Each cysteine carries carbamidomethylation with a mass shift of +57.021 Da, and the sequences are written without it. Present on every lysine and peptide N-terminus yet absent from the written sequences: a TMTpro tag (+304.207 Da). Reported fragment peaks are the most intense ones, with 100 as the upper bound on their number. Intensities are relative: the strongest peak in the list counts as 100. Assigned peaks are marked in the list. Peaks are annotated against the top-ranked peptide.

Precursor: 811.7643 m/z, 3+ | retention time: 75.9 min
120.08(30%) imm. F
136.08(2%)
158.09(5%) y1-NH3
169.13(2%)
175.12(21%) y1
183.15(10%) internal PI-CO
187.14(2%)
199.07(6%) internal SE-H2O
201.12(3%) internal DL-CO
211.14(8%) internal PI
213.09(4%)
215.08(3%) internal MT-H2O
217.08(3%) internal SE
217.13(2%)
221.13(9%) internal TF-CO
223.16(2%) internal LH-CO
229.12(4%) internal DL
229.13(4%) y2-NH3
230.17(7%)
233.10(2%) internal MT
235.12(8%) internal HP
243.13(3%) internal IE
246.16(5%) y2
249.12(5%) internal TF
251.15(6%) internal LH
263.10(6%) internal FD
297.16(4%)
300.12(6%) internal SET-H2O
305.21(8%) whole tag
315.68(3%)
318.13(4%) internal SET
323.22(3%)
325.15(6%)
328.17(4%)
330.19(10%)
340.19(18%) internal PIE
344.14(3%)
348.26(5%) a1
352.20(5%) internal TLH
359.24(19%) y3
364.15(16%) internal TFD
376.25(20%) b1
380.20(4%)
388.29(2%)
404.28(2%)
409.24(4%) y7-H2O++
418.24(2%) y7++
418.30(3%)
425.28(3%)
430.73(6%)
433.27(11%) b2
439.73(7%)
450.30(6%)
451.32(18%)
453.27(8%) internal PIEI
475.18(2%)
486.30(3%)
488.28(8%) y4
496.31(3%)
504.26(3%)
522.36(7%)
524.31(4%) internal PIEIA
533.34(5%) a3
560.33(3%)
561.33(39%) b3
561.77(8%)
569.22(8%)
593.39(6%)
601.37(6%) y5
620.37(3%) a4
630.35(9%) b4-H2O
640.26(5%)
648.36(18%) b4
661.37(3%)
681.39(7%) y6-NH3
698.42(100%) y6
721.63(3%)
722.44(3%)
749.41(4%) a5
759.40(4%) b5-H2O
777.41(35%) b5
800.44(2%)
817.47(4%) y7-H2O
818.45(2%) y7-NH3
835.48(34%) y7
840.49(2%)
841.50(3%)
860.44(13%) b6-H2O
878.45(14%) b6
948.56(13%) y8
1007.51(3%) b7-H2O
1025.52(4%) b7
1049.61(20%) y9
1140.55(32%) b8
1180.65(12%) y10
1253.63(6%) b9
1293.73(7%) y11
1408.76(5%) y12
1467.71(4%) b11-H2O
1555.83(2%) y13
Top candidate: AGQSETFDLMTLHPIEIAR 0.99
Mods: only the fixed ones
Chemical formula: C101[13C]7H174N26[15N]2O33S
Bonds covered: 18 of 18
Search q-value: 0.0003
From protein: SOS Ras/Rho guanine nucleotide exchange factor 2 (Sos2, A0ABK0M1M3)
Protein's organism: Rattus norvegicus
Residues the ladder does not order: none

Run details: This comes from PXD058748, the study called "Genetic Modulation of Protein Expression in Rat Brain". The sample under study is from Rattus norvegicus. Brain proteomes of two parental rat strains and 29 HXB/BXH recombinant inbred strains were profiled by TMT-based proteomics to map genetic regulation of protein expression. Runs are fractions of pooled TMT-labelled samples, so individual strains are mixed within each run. Recorded for this sample: material: whole brain. The protease used was trypsin. The instrument was Orbitrap Fusion, and the fragmentation method was HCD.